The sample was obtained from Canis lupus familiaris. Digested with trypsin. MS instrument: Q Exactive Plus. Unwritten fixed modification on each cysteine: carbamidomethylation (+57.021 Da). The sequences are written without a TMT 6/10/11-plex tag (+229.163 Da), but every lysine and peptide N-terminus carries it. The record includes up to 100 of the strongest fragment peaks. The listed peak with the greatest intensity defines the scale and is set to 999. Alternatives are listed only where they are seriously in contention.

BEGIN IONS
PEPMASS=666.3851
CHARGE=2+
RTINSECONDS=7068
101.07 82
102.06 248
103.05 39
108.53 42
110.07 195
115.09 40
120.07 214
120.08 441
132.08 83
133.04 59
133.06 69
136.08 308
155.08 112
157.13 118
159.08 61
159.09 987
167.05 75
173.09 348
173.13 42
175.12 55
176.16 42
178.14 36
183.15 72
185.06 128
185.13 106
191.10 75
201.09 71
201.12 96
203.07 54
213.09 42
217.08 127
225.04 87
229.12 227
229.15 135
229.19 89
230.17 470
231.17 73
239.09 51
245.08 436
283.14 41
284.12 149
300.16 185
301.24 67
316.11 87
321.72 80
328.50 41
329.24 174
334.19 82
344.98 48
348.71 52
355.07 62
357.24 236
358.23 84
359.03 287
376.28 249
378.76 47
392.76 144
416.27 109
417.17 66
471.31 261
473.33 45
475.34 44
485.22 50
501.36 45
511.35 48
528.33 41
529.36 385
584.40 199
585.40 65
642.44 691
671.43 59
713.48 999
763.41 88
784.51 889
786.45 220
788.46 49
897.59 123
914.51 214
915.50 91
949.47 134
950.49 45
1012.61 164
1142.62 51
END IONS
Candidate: VSLLAAIDEAT
How sure: 99%
Mass error: +0.7 ppm | Matched intensity: 40% | Neutral mass: 1330.756 Da | Order not shown by the fragments: none
Annotated peaks:
713.48  b5
784.51  b6
642.44  b4
230.17  intact tag
529.36  b3
173.09  y2-H2O
102.06  y1-H2O
120.07  y1
300.16  internal AID
329.24  b1
1012.61  b8
897.59  b7
416.27  b2
316.11  internal DEA
191.10  y2
301.24  a1
417.17  y4-H2O
511.35  b3-H2O
501.36  a3